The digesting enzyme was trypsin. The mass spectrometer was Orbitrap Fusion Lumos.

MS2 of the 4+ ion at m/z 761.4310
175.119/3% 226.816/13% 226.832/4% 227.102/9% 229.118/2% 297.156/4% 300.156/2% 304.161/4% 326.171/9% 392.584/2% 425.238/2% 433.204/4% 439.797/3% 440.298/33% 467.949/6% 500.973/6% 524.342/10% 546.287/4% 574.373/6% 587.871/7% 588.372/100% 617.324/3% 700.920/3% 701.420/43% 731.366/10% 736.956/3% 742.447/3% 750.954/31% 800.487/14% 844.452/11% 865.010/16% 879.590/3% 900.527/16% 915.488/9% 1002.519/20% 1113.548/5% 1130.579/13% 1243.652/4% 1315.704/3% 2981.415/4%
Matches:
#1 [TMTpro]-AAK[TMTpro]PAQPEVVEALQSALNALEER 99%
Elemental formula: C121[13C]14H226N32[15N]4O42; Theoretical neutral mass: 3041.7006 Da; Precursor mass error: -1.9 ppm; Intensity explained: 87%; Bonds covered: 18 of 22; Neutral mass: 3041.695 Da; Residues whose order the peaks leave open: A1-K3, P4-A5, P7-E8
Peak assignments: 588.372 b6^2; 701.420 b8^2; 440.298 b3^2; 750.954 b9^2; 1002.519 y9; 900.527 b12^2; 865.010 b11^2; 800.487 b10^2; 1130.579 y10; 844.452 y7; 731.366 y6; 524.342 b5^2; 326.171 int(PEV); 227.102 int(PE); 915.488 y8; 1113.548 y10-NH3; 1243.652 y11; 304.161 y2; 297.156 int(PAQ); 433.204 y3; 546.287 y4; 879.590 b3; 742.447 b9-NH3^2; 175.119 y1; 617.324 y5; 229.118 int(EV); 300.156 int(VEA); 425.238 int(PEVV)